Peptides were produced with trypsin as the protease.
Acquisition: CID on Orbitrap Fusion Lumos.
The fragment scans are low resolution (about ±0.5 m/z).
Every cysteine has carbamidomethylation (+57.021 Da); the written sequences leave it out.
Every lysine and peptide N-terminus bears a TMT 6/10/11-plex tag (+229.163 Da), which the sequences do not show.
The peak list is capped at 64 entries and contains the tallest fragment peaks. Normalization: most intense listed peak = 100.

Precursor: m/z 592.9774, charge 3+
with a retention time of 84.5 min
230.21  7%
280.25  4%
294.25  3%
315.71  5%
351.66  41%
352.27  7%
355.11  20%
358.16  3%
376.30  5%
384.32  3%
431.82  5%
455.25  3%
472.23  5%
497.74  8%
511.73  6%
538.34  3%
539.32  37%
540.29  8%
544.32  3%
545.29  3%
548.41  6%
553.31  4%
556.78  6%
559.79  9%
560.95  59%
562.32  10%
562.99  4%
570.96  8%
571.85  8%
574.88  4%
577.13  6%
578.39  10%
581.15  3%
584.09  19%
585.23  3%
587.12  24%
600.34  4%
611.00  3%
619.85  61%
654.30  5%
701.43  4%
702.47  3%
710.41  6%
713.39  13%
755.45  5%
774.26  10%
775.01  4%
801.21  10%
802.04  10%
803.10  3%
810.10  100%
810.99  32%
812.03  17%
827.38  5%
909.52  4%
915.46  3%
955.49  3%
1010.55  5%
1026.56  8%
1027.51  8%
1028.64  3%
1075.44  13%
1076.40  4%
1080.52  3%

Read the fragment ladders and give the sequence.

The precursor at m/z 592.9774, charge 3+, has a neutral mass of 1775.910 Da.

Here is the y series, read from the C-terminus and starting from water plus a proton (19.018):
y1 376.30: +357.28 = K(+229.16)
y2 539.32: +163.02 = Y
y3 654.30: +114.98 = D
y4 755.45: +101.15 = T
y5 915.46: +160.01 = C(+57.02)
y6 1075.44: +159.98 = C(+57.02)
Intact peptide (MH+) less the final y ion: 701.48 = maybe D + K(+229.16), after taking off the terminal +229.16; order not shown

Sequence with mass gaps: [701.48 Da]CCTDYK.

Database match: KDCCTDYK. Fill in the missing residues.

(tmt)-K(tmt)D accounts for the 701.48 gap (calc. 701.448).
Whole peptide: calculated 1775.915 Da, measured 1775.910.

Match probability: 99%
What each peak is: 376.30 (y1), 539.32 (y2), 654.30 (y3), 755.45 (y4), 915.46 (y5), 1075.44 (y6), 538.34 (y6²⁺), 351.66 (b2²⁺), 511.73 (b4²⁺), 562.32 (b5²⁺), 619.85 (b6²⁺), 701.43 (b7²⁺), 540.29 (y2 M+1), 1076.40 (y6 M+1)